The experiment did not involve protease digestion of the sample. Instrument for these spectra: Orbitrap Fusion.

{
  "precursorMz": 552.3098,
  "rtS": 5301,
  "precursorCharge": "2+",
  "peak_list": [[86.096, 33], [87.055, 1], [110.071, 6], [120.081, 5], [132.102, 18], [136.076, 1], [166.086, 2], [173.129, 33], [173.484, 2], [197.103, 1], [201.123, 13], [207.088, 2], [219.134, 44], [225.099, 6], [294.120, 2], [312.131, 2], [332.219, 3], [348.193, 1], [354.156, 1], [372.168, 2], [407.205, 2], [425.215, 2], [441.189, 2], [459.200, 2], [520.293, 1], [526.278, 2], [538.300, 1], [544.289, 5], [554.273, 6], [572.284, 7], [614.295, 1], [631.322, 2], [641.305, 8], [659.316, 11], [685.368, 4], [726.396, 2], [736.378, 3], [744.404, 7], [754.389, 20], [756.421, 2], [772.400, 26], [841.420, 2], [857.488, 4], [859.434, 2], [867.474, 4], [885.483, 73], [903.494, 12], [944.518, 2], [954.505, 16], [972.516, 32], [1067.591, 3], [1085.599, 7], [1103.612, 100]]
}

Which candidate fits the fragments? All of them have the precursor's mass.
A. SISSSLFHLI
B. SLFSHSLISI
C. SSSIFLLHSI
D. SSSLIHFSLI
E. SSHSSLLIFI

SLFSHSLISI (B).

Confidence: firm
Fragment assignments:
132.102,y1
219.134,y2
332.219,y3
756.421,y7
903.494,y8
201.123,b2
348.193,b3
572.284,b5
659.316,b6
772.400,b7
885.483,b8
972.516,b9
554.273,b5-H2O
641.305,b6-H2O
754.389,b7-H2O
867.474,b8-H2O
954.505,b9-H2O
173.129,a2
544.289,a5
631.322,a6
744.404,a7
857.488,a8
944.518,a9
1103.612,prec
197.103,SH-CO internal
207.088,SH-H2O internal
225.099,SH internal
294.120,SHS-H2O internal
312.131,SHS internal
354.156,FSH-H2O internal
372.168,FSH internal
425.215,SHSL internal
459.200,FSHS internal
86.096,imm. L/I
110.071,imm. H
120.081,imm. F